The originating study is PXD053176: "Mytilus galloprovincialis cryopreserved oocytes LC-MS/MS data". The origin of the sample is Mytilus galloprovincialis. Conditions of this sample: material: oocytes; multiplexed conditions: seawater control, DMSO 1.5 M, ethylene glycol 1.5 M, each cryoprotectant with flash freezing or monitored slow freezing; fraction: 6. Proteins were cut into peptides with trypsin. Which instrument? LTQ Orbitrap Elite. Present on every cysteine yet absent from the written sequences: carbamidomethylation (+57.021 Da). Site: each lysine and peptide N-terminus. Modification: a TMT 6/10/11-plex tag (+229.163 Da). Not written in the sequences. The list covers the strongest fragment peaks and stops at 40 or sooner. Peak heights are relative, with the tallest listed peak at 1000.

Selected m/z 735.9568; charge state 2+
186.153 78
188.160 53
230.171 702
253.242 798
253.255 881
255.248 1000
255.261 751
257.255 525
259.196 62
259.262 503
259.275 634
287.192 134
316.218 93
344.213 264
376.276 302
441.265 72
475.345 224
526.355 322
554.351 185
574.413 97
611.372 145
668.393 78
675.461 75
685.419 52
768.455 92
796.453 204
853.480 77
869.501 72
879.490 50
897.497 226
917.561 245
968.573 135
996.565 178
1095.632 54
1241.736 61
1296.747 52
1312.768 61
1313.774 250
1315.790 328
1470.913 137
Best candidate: GGPIGGQTVVK
Confidence in the match: 0.99
Competing matches: -
Elemental formula: C60[13C]8H117N15[15N]2O18 | Calculated monoisotopic mass: 1469.8972 Da | Precursor error: +1.3 ppm | Matched intensity: 40% | Bonds covered: 10 of 10 | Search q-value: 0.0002 | Taxon: Mytilus galloprovincialis | Measured neutral mass: 1469.899 Da
Annotation:
y1+	376.276
y2+	475.345
y3+	574.413
y4+	675.461
y7+	917.561
b1+	287.192
b2+	344.213
b3+	441.265
b4+	554.351
b5+	611.372
b6+	668.393
b7+	796.453
b8+	897.497
b9+	996.565
b10+	1095.632
b8-H2O+	879.490
a1+	259.196
a2+	316.218
a4+	526.355
a7+	768.455
a8+	869.501
a9+	968.573
prec+	1470.913
intact tag	230.171